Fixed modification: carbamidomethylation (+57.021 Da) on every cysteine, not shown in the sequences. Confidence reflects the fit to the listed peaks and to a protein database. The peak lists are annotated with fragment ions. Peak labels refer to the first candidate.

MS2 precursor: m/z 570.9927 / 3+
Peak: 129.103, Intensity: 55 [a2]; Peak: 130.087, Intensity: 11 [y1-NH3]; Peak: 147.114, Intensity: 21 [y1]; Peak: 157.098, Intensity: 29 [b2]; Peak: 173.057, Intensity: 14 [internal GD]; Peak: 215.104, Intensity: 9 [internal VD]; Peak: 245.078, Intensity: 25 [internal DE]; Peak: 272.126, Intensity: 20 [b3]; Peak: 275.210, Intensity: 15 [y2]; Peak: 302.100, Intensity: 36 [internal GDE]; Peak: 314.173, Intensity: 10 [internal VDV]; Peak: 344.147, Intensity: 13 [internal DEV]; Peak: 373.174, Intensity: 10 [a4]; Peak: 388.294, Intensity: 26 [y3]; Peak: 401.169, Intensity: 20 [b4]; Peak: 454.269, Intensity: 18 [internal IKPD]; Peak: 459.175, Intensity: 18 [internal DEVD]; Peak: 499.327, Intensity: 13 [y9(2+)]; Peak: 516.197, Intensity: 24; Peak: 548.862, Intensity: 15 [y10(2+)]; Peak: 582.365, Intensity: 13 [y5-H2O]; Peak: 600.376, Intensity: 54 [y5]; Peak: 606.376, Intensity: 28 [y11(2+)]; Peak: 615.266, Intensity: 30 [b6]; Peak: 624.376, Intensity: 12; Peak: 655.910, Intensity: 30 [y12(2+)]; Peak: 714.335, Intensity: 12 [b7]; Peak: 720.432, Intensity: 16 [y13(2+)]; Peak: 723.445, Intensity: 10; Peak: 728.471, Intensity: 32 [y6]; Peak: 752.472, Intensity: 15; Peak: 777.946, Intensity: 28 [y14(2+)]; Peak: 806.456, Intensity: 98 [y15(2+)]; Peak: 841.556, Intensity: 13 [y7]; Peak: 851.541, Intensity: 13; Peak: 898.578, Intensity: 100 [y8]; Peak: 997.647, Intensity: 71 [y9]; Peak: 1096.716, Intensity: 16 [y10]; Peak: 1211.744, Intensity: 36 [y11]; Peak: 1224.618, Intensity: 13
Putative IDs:
* VGDEVDVVGIKPDIKK, 0.99
Chemical formula: C76H131N19O25 | Precursor mass error: -0.0 ppm | Explained intensity: 92% | Backbone bonds with an ion: 14 of 15 | Observed mass: 1709.956 Da | Residues the ladder does not order: P12-D13

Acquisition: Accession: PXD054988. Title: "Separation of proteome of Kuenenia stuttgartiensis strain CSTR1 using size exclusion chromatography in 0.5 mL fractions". organism=Candidatus Kuenenia stuttgartensis. Sample conditions: run type: fraction series; strain: CSTR1; material: cell extract; extract: size exclusion fraction F17 (0.5 mL); fraction: F17. Peptides were produced with trypsin as the protease. The spectra come from Orbitrap Fusion, and fragmentation was by HCD.